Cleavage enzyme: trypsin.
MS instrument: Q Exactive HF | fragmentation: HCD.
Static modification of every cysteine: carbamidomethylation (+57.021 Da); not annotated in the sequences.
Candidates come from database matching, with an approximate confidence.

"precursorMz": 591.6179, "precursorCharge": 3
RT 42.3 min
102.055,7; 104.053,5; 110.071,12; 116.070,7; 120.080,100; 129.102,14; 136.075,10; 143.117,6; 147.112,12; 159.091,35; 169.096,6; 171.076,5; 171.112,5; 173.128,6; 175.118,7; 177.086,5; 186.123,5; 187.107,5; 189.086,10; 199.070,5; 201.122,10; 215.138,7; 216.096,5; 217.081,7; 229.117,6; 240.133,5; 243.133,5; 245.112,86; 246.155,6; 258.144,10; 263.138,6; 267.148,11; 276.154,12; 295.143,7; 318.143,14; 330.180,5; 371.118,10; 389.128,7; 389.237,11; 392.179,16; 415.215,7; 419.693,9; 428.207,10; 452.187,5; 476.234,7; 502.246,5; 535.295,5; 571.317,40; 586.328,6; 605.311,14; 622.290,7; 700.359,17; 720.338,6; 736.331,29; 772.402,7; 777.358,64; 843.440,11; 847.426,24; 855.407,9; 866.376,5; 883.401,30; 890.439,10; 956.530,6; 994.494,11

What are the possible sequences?
1. ANEHGLNFLGDSEIEK, 99%

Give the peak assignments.
102.055 = imm. E; 110.071 = imm. H; 120.080 = imm. F; 129.102 = y1-18; 147.112 = y1; 258.144 = y2-18; 276.154 = y2; 389.128 = internal GDSE; 389.237 = y3; 452.187 = b4; 605.311 = y5; 622.290 = b6; 720.338 = y6; 736.331 = b7; 777.358 = y7; 855.407 = a8; 866.376 = b8-17; 883.401 = b8; 890.439 = y8

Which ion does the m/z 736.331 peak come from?
The peak at m/z 736.331 belongs to b7, i.e. the first 7 residues (ANEHGLN), charge 1+.

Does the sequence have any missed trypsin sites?
Missed cleavages: none.

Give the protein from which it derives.
Caprin-1-like (LOC116302796, A0A6P8IND7, Actinia tenebrosa), residues 307 to 322.